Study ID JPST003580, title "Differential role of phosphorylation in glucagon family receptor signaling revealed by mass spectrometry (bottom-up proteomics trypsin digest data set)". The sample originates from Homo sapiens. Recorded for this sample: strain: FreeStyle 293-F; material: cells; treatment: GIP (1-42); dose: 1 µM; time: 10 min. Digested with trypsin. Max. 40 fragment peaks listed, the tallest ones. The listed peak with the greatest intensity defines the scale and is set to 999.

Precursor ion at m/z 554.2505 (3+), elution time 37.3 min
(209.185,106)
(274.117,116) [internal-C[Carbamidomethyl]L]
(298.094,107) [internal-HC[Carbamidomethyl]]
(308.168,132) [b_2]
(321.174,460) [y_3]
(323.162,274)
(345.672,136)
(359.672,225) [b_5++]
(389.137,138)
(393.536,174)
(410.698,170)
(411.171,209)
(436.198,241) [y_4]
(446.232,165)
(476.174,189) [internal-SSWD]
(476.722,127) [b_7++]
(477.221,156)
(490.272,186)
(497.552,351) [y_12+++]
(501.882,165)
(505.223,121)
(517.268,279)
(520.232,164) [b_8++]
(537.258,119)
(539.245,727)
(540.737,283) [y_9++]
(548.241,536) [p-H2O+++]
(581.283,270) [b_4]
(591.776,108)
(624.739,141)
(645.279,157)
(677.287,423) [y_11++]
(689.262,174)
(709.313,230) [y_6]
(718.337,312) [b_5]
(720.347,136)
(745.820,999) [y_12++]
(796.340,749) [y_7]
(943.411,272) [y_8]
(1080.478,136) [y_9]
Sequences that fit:
1. [Carbamidomethyl]-LHC[Carbamidomethyl]LHFSSWDSSK: 65%
2. LH[Carbamidomethyl]C[Carbamidomethyl]LHFSSWDSSK: 5%
3. none of these: 30%
Precursor neutral mass: 1659.730 Da